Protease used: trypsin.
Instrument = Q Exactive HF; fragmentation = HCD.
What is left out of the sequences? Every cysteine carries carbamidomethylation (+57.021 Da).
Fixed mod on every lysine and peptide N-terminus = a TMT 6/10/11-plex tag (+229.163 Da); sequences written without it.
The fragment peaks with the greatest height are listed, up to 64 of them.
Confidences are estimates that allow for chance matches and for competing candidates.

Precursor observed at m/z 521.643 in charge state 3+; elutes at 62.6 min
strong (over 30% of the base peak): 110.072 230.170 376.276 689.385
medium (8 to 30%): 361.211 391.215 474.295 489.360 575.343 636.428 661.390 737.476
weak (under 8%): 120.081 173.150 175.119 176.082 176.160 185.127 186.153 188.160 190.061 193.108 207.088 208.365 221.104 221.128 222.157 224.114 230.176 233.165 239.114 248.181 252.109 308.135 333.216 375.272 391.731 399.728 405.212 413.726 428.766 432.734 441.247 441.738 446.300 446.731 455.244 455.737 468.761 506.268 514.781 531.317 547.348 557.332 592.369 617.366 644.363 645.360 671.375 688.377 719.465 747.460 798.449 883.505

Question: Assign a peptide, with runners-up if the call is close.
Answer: MLTNHTFIK
Match confidence: very strong
Alternative assignments: nothing close

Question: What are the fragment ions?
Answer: 110.07 -> imm H, 120.08 -> imm F, 221.10 -> internal HT-H2O, 224.11 -> internal NH-CO, 230.17 -> cleaved tag, 239.11 -> internal HT, 252.11 -> internal NH, 333.22 -> a1, 361.21 -> b1, 376.28 -> y1, 405.21 -> b5-NH3^2+, 413.73 -> b5^2+, 428.77 -> y5-H2O^2+, 446.30 -> a2, 455.24 -> b6-H2O^2+, 455.74 -> b6-NH3^2+, 474.30 -> b2, 489.36 -> y2, 547.35 -> a3, 557.33 -> b3-H2O, 575.34 -> b3, 636.43 -> y3, 661.39 -> a4, 671.38 -> b4-H2O, 689.39 -> b4, 719.47 -> y4-H2O, 737.48 -> y4

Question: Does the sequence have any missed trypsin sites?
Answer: No missed sites.